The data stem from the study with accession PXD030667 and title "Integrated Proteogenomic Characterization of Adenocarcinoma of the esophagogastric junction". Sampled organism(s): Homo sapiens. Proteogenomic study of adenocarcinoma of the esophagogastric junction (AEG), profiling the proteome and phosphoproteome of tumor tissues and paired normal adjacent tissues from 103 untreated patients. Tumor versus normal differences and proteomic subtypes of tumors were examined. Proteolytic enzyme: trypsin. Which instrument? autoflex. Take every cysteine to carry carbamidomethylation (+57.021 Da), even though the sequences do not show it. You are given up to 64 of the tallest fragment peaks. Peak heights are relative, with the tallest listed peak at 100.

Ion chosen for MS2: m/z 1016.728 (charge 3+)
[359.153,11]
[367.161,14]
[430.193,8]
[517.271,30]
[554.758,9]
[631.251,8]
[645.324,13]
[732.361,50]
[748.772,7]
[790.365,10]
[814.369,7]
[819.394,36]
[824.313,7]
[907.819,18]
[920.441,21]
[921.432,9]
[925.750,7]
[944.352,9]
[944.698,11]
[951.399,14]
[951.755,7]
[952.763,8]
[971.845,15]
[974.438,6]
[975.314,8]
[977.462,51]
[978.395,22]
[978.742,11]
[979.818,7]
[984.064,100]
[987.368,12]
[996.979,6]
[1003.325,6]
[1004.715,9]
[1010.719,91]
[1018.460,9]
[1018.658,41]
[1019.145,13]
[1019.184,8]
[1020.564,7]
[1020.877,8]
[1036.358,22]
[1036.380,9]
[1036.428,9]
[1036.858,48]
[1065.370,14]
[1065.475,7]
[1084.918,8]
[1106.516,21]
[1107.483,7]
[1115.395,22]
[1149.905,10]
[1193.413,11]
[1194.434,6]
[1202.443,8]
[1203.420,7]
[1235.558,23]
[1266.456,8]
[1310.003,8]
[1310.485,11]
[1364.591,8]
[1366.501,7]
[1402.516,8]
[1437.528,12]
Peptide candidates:
1. SEAAAPHTDAGGGLS[+79.9663]S[+79.9663]DEEEGTSSQAEAAR - likely
2. SEAAAPHT[+79.9663]DAGGGLS[+79.9663]SDEEEGTSSQAEAAR - unlikely
3. SEAAAPHT[+79.9663]DAGGGLSS[+79.9663]DEEEGTSSQAEAAR - unlikely
Explained peaks, taking the likeliest candidate:
ion	m/z
precursor-H3PO4+++	984.064
precursor-H2O+++	1010.719
y10	977.462
y7	732.361
b20++ iso1	1036.858
y8	819.394
y5	517.271
b14	1235.558
b22++	1115.395
b20++	1036.358
y11	1106.516
y9	920.441
b19++	971.845
b10	951.399
y6	645.324
b20-H3PO4++	987.368
b29++	1437.528
y28+++	944.698
b4	359.153
b24-H2O++	1193.413
b23-H2O++	1149.905
y21++	1084.918
y13	1364.591
y19++	1020.877
b25++	1266.456
y25++	1310.003
b5	430.193
b24++	1202.443
b12	1065.475
b27++	1366.501